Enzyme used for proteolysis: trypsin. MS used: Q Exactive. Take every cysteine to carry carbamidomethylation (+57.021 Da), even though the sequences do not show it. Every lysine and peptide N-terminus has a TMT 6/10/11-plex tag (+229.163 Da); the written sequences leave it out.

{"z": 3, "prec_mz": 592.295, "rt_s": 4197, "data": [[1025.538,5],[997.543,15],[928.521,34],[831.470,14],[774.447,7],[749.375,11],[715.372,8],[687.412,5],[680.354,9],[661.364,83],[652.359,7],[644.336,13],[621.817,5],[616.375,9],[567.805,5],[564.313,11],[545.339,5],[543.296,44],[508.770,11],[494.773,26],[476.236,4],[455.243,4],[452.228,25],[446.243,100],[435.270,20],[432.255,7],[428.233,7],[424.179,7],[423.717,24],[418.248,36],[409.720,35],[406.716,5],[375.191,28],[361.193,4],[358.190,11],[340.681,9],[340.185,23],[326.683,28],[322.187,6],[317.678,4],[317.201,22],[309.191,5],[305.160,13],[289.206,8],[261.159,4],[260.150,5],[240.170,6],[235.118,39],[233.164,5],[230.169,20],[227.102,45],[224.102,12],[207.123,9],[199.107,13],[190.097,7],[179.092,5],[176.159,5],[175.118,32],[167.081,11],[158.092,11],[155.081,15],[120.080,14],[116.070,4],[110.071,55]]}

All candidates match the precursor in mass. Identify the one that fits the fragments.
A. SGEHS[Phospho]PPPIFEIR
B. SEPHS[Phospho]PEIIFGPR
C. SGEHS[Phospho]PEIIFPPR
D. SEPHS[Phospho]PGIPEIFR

D. Matched ions (b and y): 4 for A, 9 for B, 2 for C and 14 for D.

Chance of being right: 99%
Peak assignments:
175.118: y(1)+
322.187: y(2)+
435.270: y(3)+
564.313: y(4)+
661.364: y(5)+
774.447: y(6)+
831.470: y(7)+
928.521: y(8)+
317.201: b(1)+
446.243: b(2)+
543.296: b(3)+
680.354: b(4)+
340.681: b(4)++
424.179: b(5)++
158.092: y(1)-NH3+
305.160: y(2)-NH3+
644.336: y(5)-NH3+
997.543: y(9)-H3PO4+
567.805: y(10)-H3PO4++
428.233: b(2)-H2O+
749.375: b(5)-H3PO4+
375.191: b(5)-H3PO4++
423.717: b(6)-H3PO4++
452.228: b(7)-H3PO4++
508.770: b(8)-H3PO4++
621.817: b(10)-H3PO4++
289.206: a(1)+
418.248: a(2)+
652.359: a(4)+
155.081: internal PG
199.107: internal EP-CO
207.123: internal PH-CO
227.102: internal EP
233.164: internal IF-CO
235.118: internal PH
261.159: internal IF
340.185: internal IPE
110.071: imm. H
120.080: imm. F
230.169: intact tag